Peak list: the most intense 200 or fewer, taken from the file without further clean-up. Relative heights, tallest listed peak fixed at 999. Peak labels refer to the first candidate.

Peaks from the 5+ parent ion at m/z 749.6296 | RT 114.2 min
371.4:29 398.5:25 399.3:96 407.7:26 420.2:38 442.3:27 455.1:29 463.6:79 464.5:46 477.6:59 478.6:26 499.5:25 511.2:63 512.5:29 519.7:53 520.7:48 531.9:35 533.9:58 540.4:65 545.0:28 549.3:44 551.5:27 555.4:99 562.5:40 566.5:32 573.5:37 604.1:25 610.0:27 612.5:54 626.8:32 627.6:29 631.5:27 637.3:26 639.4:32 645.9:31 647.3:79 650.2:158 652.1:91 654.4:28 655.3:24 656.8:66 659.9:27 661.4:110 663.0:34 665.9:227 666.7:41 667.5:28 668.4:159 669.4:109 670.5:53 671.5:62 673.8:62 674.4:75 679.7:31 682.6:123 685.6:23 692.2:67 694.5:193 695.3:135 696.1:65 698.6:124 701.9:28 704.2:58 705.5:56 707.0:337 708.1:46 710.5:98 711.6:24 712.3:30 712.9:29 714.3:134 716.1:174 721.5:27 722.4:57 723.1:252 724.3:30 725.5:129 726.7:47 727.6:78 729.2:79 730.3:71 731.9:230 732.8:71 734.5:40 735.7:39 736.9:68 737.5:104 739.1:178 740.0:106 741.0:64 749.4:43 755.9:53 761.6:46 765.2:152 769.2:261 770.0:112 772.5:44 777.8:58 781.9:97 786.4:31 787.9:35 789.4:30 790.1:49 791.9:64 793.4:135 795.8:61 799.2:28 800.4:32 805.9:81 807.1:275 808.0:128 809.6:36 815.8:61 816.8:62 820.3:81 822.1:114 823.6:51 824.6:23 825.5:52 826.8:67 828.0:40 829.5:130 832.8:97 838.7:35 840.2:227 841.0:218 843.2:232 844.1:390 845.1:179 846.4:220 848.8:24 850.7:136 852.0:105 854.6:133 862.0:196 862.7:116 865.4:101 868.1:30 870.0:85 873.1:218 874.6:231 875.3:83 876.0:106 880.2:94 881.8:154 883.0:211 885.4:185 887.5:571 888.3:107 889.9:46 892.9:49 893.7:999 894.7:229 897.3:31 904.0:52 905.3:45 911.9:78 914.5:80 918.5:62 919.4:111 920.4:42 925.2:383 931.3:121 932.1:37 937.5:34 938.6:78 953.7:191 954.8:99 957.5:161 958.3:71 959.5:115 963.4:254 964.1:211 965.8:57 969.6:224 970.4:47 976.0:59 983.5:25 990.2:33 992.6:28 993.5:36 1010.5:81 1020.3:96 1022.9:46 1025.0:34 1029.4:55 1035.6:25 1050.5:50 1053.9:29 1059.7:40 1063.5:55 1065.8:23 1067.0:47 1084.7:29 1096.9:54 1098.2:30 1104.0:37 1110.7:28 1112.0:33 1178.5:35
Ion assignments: 893.7: y25+++ | 707.0: y19+++ | 953.7: b9 | 668.4: b6 or y6-H2O | 725.5: b7 | 954.8: b9 M+1 | 555.4: b5 | 1010.5: y18++ or y9-NH3 | 442.3: b4
Proposed sequence: AKEIILGIDLGTTNSVVAIIENQKPVVLENPN(deam)GKR, fair / AKEIILGIDLGTTNSVVAIIEN(deam)QKPVVLENPNGKR, speculative / AKEIILGIDLGTTNSVVAIIENQKPVVLEN(deam)PNGKR, speculative / AKEIILGIDLGTTNSVVAIIENQ(deam)KPVVLENPNGKR, speculative
The site of the modification is ambiguous.
Source protein: Chaperone protein DnaK (dnaK, Q4A8U5)
Residues: 2-36
Measured neutral mass: 3743.112 Da

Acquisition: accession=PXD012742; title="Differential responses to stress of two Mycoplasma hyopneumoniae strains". The study covers Mesomycoplasma hyopneumoniae J and Mesomycoplasma hyopneumoniae 7448. Sample conditions: strain: 7448; treatment: control (no stress). The digestion used trypsin. Data were collected with CID fragmentation on LTQ Orbitrap Elite. MS2 resolution: low (0.5 m/z tolerance).